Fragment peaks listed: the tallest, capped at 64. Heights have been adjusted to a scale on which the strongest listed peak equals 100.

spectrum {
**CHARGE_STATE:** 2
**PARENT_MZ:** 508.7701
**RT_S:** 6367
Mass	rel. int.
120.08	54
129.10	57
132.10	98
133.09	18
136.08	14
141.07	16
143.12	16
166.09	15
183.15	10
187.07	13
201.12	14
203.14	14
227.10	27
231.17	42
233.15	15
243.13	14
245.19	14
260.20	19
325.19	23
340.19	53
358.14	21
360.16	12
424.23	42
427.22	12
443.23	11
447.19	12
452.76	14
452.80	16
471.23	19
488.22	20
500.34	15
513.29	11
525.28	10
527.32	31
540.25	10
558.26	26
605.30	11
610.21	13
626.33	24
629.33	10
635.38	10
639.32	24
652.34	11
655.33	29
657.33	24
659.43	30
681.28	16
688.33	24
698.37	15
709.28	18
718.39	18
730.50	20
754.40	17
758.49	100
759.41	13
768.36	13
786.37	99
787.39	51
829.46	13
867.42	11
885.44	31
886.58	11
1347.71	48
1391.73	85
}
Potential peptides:
  MPEISVEVL (very high)
Formula: C45H77N9O15S
Error: -0.3 ppm
Explained intensity: 32%
Assigned peaks:
* 132.10 = y1
* 231.17 = y2
* 340.19 = int PEI
* 358.14 = b3
* 427.22 = int PEIS
* 443.23 = a4
* 471.23 = b4
* 540.25 = b5-H2O
* 558.26 = b5
* 629.33 = a6
* 639.32 = b6-H2O
* 655.33 = int PEISVE
* 657.33 = b6
* 768.36 = b7-H2O
* 786.37 = b7
* 885.44 = b8

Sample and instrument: The sample derives from Homo sapiens. Sample conditions: material: primary tumor tissue (large intestine); clinical group: colorectal adenocarcinoma; extract: HLA class I peptides (W6/32 immunoprecipitation). No protease was added before measurement. Which instrument? Orbitrap Ascend.